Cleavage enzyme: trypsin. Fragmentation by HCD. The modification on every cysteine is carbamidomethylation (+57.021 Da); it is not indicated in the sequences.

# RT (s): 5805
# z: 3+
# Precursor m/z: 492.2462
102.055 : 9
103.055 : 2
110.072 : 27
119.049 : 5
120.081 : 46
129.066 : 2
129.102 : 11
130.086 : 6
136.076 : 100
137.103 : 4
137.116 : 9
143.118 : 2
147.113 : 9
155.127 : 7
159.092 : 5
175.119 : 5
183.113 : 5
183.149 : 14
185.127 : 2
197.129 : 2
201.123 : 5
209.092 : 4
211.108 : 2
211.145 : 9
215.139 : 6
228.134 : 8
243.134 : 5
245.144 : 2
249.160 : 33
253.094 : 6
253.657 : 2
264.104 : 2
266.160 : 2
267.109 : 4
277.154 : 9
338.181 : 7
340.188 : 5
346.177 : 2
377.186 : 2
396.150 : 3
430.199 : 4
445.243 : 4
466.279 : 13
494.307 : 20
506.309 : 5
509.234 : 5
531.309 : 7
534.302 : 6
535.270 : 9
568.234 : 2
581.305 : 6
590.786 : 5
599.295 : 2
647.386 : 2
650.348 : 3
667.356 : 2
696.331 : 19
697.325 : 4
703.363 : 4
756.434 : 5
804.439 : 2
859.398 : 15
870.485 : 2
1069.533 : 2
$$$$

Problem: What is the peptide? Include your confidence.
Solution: YLEPLYN(+0.98)DYRK
Certainty: 0.99

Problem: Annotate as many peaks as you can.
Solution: 136.08 imm. Y, 249.16 a2, 696.33 y5, 859.40 y6, 183.15 internal PL-CO, 466.28 y3, 129.10 y1-H2O, 211.15 internal PL, 102.06 imm. E, 147.11 y1, 535.27 y8++, 277.15 b2, 130.09 y1-NH3, 215.14 internal LE-CO, 581.31 y4, 590.79 y9-H2O++, 243.13 internal LE, 340.19 internal LEP, 430.20 y6++, 1069.53 y8

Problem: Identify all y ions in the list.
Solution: y1, y3, y4, y5, y6 and y8.

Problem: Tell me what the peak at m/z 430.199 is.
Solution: The ion observed at m/z 430.199 is y6++. It represents the last 6 residues (YNDYRK), charge 2+.

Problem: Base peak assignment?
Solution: m/z 136.076 is identified as imm. Y, representing the immonium ion of tyrosine.

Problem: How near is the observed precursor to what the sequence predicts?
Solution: Expected m/z 492.2453; deviation +1.9 ppm.